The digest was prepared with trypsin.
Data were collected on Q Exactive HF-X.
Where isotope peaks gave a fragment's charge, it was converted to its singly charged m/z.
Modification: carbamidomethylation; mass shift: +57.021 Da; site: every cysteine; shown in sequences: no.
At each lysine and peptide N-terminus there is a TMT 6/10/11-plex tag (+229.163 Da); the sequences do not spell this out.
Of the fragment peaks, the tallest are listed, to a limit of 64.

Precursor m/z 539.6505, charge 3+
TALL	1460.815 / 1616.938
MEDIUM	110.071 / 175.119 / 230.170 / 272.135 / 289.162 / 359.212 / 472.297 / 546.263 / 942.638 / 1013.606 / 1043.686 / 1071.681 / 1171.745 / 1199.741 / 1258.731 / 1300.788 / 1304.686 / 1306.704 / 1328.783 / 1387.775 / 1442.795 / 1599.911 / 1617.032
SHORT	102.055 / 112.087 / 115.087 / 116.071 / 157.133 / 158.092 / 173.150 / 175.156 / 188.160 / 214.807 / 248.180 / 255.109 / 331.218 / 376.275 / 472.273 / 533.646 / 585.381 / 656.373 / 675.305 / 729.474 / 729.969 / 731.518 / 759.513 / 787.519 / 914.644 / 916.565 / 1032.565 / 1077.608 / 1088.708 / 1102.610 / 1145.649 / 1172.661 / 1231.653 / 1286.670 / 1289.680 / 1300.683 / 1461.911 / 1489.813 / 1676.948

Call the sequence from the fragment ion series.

With a charge of 3+, the precursor at m/z 539.6505 amounts to 1615.930 Da as a neutral molecule.

y series, read from the C-terminus, beginning at water plus a proton (19.018):
y1 175.119: +156.101 = R
y2 289.162: +114.043 = N
y4 546.263: +257.101 = tentatively A + W, or C(+57.02) + P, or E + Q, order unknown
y5 675.305: +129.042 = E
y6 1032.565: +357.260 = K(+229.16)
y7 1145.649: +113.084 = L/I
y8 1258.731: +113.082 = L/I
How far from the last y ion to MH+? 358.21 = E with the terminal +229.16

b-ion ladder, read starting at the N-terminus, from a single proton (1.007):
b1 359.212: +358.205 = E with the terminal +229.16
b2 472.297: +113.085 = L/I
b3 585.381: +113.084 = L/I
b4 942.638: +357.257 = K(+229.16)
b5 1071.681: +129.043 = E
b6 1199.741: +128.060 = Q
b7 1328.783: +129.042 = E
Mass difference, last b ion to MH+ minus H2O: 270.14 = tentatively N + R, order unknown

It matches EILKEQENR, which is 1615.930 Da by calculation. Note that the steps do not separate L from I.

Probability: 0.99
Ions assigned:
immonium E	102.055
immonium R-NH3	112.087
y1-NH3	158.092
y1	175.119
tag ion	230.170
y2-NH3	272.135
y2	289.162
a1	331.218
b1	359.212
b2	472.297
precursor-H2O^3	533.646
y4	546.263
b3	585.381
y5	675.305
a4	914.644
b4	942.638
y6	1032.565
a5	1043.686
b5	1071.681
y7	1145.649
a6	1171.745
b6	1199.741
y8	1258.731
a7	1300.788
b7	1328.783
precursor	1616.938